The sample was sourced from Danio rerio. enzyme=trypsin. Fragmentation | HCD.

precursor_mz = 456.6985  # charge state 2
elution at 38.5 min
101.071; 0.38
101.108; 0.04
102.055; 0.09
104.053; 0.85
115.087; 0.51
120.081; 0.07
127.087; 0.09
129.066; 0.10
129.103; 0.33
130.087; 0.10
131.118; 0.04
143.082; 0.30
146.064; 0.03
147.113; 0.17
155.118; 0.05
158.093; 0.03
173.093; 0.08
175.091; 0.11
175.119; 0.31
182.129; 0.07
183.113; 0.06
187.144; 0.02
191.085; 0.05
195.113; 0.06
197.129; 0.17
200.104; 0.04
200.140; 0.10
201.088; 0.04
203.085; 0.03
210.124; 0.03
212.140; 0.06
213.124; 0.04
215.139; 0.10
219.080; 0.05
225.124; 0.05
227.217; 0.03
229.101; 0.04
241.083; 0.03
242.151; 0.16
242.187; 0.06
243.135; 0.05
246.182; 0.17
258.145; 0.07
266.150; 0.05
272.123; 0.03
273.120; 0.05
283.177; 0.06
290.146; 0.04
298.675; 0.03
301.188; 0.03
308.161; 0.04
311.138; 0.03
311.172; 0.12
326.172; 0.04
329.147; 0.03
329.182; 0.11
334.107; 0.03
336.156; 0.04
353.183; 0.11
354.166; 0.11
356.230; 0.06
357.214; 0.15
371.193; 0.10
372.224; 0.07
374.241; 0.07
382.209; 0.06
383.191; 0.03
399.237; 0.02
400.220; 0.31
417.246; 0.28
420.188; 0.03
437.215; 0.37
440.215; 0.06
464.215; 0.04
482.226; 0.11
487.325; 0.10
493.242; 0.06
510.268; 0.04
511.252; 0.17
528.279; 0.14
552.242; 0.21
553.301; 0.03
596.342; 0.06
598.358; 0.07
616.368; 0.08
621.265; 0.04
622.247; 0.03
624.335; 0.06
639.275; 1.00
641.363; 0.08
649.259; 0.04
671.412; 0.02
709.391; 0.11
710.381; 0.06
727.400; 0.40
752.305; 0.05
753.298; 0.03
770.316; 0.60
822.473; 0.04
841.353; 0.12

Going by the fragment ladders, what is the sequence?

Precursor record: m/z 456.6985 | charge 2+ | neutral mass 911.382 Da.

For the y series, read from the C-terminus and start from water plus a proton (19.018):
y1 175.119: +156.101 = R
y2 290.146: +115.027 = D
y3 437.215: +147.069 = F
y4 552.242: +115.027 = D
y5 639.275: +87.033 = S
y6 770.316: +131.041 = M
y7 841.353: +71.037 = A
The last y ion falls 71.04 short of MH+, which corresponds to A

For the matched peptide, AAMSDFDR, the calculated mass is 911.381 Da.

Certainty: 0.99
Assigned peaks: 104.053 [immonium M], 115.087 [a2], 120.081 [immonium F], 143.082 [b2], 158.093 [y1-NH3], 175.091 [internal-AM-CO], 175.119 [y1], 191.085 [internal-MS-CO], 203.085 [internal-AM], 219.080 [internal-MS], 273.120 [y2-NH3], 290.146 [y2], 311.138 [y5-H2O^2], 334.107 [internal-MSD], 420.188 [y3-NH3], 437.215 [y3], 552.242 [y4], 621.265 [y5-H2O], 622.247 [y5-NH3], 639.275 [y5], 752.305 [y6-H2O], 770.316 [y6], 841.353 [y7]